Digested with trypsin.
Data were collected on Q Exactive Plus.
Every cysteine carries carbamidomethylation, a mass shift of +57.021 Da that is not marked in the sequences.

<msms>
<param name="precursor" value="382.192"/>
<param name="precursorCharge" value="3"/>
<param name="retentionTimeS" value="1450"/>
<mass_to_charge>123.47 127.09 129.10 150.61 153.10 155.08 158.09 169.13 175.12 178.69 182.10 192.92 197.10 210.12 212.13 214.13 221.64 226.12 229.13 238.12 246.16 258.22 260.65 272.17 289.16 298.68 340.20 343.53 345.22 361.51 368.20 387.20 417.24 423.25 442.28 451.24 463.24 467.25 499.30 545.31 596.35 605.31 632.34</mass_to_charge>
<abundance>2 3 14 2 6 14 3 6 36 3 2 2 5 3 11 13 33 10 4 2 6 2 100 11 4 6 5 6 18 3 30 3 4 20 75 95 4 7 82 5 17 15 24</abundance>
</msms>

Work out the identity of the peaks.
y1 175.12; y2 246.16; y3 345.22; y4 442.28; y4^2 221.64; y5 499.30; y6 596.35; y6^2 298.68; b2 214.13; b4 368.20; y1-NH3 158.09; y2-NH3 229.13; b2-NH3 197.10; b5-H3PO4 451.24; b5-H3PO4^2 226.12; b7-H3PO4 605.31; internal GP-CO 127.09; internal GP 155.08

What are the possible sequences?
RGPGT(ph)PGPVAR
Posterior probability: 99%
Runners-up: nothing close

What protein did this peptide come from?
ADP-ribosylation factor-like protein 6-interacting protein 6 (ARL6IP6, Q8N6S5), residues 15 to 25.

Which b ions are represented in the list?
b2 and b4.

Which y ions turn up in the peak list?
y1, y2, y3, y4, y5 and y6.